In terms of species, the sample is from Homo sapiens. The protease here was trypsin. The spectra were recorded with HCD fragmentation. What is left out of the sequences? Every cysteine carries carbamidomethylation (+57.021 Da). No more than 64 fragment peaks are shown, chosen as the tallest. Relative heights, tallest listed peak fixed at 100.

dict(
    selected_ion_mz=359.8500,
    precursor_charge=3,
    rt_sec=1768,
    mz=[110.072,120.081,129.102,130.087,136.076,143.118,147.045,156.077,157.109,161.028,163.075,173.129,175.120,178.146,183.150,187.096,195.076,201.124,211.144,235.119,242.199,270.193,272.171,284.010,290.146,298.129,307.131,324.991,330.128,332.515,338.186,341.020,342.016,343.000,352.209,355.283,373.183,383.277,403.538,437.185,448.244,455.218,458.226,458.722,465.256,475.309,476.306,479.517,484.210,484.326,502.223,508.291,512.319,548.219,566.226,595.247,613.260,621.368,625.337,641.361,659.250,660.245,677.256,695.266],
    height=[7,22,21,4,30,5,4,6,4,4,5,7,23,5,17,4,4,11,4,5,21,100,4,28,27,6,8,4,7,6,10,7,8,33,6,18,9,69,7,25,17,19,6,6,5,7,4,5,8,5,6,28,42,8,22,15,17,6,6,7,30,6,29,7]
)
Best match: RIIEEM[Oxidation]DR - almost certain
Mods: oxidation on M6
Calculated monoisotopic mass: 1076.5284 Da
Explained intensity: 47%
Bonds covered: 6 of 7
Protein match: Glutamate receptor 3 (GRIA3, P42263)
Taxon: Homo sapiens
Observed mass: 1076.528 Da
Peak labels: 175.12 y1, 290.15 y2, 437.19 y3, 566.23 y4, 695.27 y5, 270.19 b2, 383.28 b3, 512.32 b4, 641.36 b5, 157.11 y1-H2O, 373.18 y3-CH4SO, 502.22 y4-CH4SO, 548.22 y4-H2O, 677.26 y5-H2O, 242.20 a2, 355.28 a3, 484.33 a4